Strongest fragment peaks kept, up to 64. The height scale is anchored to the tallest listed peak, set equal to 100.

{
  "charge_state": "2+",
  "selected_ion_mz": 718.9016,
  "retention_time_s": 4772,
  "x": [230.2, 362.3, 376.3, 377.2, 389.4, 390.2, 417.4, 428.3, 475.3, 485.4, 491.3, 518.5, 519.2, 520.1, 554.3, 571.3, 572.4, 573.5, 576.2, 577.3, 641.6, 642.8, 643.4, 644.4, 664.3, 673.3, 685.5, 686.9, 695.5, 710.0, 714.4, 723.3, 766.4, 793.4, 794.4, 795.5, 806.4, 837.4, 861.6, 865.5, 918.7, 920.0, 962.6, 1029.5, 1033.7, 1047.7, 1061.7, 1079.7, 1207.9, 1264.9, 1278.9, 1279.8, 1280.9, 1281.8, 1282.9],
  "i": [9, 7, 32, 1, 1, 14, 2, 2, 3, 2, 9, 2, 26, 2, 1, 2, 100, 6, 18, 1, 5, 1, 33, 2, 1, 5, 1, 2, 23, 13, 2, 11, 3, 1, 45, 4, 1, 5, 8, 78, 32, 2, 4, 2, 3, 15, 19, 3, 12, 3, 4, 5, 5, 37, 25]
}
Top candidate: [+229.1629]-C[+57.0215]EGFAAPVK[+229.1629] [99%]
Mods: a TMT 6/10/11-plex tag on the N-terminus, carbamidomethylation on C1 and a TMT 6/10/11-plex tag on K9 | Calculated monoisotopic mass: 1435.7899 Da | Precursor mass error: -0.9 ppm | Cleavages seen: 8 of 8 | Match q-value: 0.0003 | From protein: Pre-mRNA-processing factor 19 (PAPYR_1961, A0ABQ8UQH0) | Location: 344-352 | Taxon: Paratrimastix pyriformis | Precursor neutral mass: 1435.789 Da | Stretches of unproven order: none
Marked peaks: 376.3: y1+, 475.3: y2+, 572.4: y3+, 643.4: y4+, 861.6: y6+, 918.7: y7+, 1047.7: y8+, 390.2: b1+, 519.2: b2+, 576.2: b3+, 723.3: b4+, 794.4: b5+, 865.5: b6+, 962.6: b7+, 1061.7: b8+, 1029.5: y8-H2O+, 362.3: a1+, 491.3: a2+, 695.5: a4+, 766.4: a5+, 837.4: a6+, 1033.7: a8+, 710.0: p-H2O++, 377.2: y1+ iso1, 520.1: b2+ iso1, 573.5: y3+ iso1, 577.3: b3+ iso1, 644.4: y4+ iso1, 795.5: b5+ iso1

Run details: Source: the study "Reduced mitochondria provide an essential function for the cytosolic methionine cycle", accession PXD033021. Sample organism: Paratrimastix pyriformis. Digestion enzyme: trypsin. The measurements used Orbitrap Fusion as the mass spectrometer and CID for fragmentation. Fragment masses are of low resolution, good to about 0.5 m/z.